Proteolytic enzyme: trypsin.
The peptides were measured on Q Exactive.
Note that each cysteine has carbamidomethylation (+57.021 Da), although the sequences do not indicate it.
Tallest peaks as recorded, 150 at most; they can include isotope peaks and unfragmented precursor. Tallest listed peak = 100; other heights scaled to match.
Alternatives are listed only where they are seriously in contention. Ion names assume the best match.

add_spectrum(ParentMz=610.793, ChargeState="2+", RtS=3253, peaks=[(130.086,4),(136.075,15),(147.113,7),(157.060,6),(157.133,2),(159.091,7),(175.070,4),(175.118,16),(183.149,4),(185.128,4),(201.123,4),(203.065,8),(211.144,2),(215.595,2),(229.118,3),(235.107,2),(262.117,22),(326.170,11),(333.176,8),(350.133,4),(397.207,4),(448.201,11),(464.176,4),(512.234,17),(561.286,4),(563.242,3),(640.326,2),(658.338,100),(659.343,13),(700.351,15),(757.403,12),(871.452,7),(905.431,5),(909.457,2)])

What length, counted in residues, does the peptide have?
The peptide has 11 residues.

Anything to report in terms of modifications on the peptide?
Nope.

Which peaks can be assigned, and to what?
y1 +K 147.11 | y3 +AD 333.18 | y4 +D 448.20 | y5 +L 561.29 | y6 +P 658.34 | y7 +V 757.40 | y8 +N 871.45 | b2 +SD 203.07 | b3 +F 350.13 | b4 +N 464.18 | b5 +V 563.24 | y1-NH3 130.09 | y6-H2O 640.33 | a2 175.07 | int PL-CO 183.15 | int LD-CO 201.12 | int PL 211.14 | int LD 229.12 | int FN 262.12 | int PLD 326.17 | int PLDA 397.21 | int PLDAD 512.23 | y6 M+1 659.34

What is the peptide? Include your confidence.
SDFNVPLDADK 0.99

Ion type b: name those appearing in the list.
b2, b3, b4 and b5.